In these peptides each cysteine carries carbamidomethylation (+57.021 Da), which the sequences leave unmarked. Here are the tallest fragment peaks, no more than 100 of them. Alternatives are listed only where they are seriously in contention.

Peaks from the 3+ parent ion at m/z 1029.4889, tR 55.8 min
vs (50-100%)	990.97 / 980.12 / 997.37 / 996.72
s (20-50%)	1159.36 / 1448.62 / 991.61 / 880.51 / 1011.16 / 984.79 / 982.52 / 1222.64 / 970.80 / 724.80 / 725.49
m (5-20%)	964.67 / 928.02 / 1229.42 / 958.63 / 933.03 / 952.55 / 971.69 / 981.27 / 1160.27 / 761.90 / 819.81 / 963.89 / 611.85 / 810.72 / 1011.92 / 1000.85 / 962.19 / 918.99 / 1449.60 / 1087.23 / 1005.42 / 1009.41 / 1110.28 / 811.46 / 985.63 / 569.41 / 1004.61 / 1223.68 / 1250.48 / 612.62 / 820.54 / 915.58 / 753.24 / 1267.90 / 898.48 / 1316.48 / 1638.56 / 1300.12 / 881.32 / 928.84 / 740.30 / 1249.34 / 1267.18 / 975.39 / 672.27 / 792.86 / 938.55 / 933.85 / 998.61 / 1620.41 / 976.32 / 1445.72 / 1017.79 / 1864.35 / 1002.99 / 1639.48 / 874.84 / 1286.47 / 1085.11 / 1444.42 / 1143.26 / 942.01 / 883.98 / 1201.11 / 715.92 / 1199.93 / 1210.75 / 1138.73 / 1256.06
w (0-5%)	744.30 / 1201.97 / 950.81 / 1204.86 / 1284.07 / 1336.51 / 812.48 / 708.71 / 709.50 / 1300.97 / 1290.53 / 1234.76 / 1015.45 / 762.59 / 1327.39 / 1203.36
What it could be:
  SSGGGAATT(ph)PRHS(ph)PTLPEPGGLSLELPLAR, probability 60%
  SSGGGAAT(ph)TPRHS(ph)PTLPEPGGLSLELPLAR, probability 10%
  S(ph)SGGGAATTPRHS(ph)PTLPEPGGLSLELPLAR, probability 10%
  something else, probability 20%
Same sequence; the site is what is uncertain.
Observed mass: 3085.445 Da
Fragment assignments for the first candidate:
prec-H3PO4(3+) 996.72
y21(2+) 1159.36
y14 1448.62
y17(2+) 880.51
y12 1222.64
b13-H3PO4 1229.42
b18(2+) 933.03
y27(3+) 952.55
b16(2+) 819.81
y18(2+) 963.89
y12(2+) 611.85
b16-H2O(2+) 810.72
y14+i 1449.60
y20(2+) or y21-H3PO4(2+) 1110.28
y7 811.46
y5 569.41
y12+i 1223.68
b25-H2O(2+) 1250.48
y8 898.48
b26(2+) 1316.48
b16 1638.56
y23(2+) 1300.12
b26-H3PO4(2+) 1267.18
b9-H3PO4 672.27
b16+i 1639.48
y24-H3PO4(2+) 1286.47
b12-NH3 1143.26
b18-H3PO4(2+) 883.98
b25-H3PO4(2+) 1210.75
y7+i 812.48
b13 1327.39

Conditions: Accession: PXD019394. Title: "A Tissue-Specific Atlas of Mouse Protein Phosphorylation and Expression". Sample source (organism): Mus musculus. Conditions of this sample: run type: fraction series; material: testis; extract: phosphopeptides, SCX-IMAC enrichment; fraction: 7. Proteins were proteolysed with trypsin. Fragmentation was carried out by CID, with LTQ Orbitrap as the instrument. MS2 resolution: low (0.5 m/z tolerance).